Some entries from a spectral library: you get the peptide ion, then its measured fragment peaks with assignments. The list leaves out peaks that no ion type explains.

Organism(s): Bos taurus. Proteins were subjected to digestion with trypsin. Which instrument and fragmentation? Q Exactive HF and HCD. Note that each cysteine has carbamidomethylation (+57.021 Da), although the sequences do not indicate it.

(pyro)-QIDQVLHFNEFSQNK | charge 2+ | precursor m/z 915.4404
110.071 0.41 (immonium H)
120.081 0.26 (immonium F)
129.102 0.46 (y1-H2O)
147.113 0.29 (y1)
197.128 0.18 (a2)
216.098 0.17 (int SQ)
244.093 0.56 (int DQ)
244.129 0.22 (y2-NH3)
251.148 0.11 (int LH)
261.156 0.63 (y2)
340.150 0.37 (b3)
357.177 0.43 (int IDQ)
372.187 0.20 (y3-NH3)
440.214 0.23 (a4)
468.208 1.00 (b4)
476.246 0.38 (y4)
539.280 0.37 (a5)
567.274 0.77 (b5)
575.765 0.16 (y9^2)
623.313 0.26 (y5)
680.360 0.13 (b6)
789.423 0.19 (a7)
817.420 0.54 (b7)
866.398 0.38 (y7)
906.934 0.19 (p-NH3^2)
964.490 0.22 (b8)
1013.467 0.58 (y8)
1078.523 0.24 (b9)
1133.495 0.17 (y9-NH3)
1150.524 0.82 (y9)
1207.572 0.55 (b10)
1263.611 0.49 (y10)
1354.635 0.23 (b11)
1355.643 0.24 (b11 M+1)
1423.648 0.18 (b12-H2O)
1441.675 0.18 (b12)
1569.726 0.12 (b13)
Match confidence: 99%